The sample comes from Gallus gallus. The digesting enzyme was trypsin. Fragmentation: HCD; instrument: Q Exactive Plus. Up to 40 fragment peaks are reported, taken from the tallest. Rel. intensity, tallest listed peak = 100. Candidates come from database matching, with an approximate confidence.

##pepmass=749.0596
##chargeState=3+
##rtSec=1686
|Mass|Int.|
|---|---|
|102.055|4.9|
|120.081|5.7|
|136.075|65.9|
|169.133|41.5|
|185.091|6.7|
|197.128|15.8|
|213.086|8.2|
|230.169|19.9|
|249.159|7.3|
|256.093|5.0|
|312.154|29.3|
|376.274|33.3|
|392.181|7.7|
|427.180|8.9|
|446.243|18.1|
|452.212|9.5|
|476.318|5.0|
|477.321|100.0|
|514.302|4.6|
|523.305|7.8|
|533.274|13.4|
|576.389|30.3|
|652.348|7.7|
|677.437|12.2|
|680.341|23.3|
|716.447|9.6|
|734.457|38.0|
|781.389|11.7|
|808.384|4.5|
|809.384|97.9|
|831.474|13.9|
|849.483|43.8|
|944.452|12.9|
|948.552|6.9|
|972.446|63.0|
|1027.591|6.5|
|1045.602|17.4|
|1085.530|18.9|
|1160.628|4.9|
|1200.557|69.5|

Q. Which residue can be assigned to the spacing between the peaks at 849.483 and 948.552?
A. Difference 99.069, in line with valine (V) (residue mass 99.068).

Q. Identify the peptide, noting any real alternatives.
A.
1) (tmt)-TDSFEYIDPVDGTVTK(tmt) 0.99

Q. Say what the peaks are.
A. y2 (477.32) | b5 (809.38) | b8 (1200.56) | immonium Y (136.08) | b6 (972.45) | y6 (849.48) | int PV-CO (169.13) | y5 (734.46) | y1 (376.27) | y3 (576.39) | int DPV (312.15) | b4 (680.34) | whole tag (230.17) | b7 (1085.53) | b2 (446.24) | y8 (1045.60) | int PV (197.13) | y6-H2O (831.47) | b3 (533.27) | a6 (944.45) | y4 (677.44) | a5 (781.39) | y5-H2O (716.45) | int DPVD (427.18) | int DP (213.09) | y8 2+ (523.31) | a4 (652.35) | int YID (392.18) | y7 (948.55) | int DP-CO (185.09) | y8-H2O (1027.59) | immonium F (120.08) | y9 (1160.63) | immonium E (102.06) | y8-H2O 2+ (514.30)

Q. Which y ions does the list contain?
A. y1, y2, y3, y4, y5, y6, y7, y8 and y9.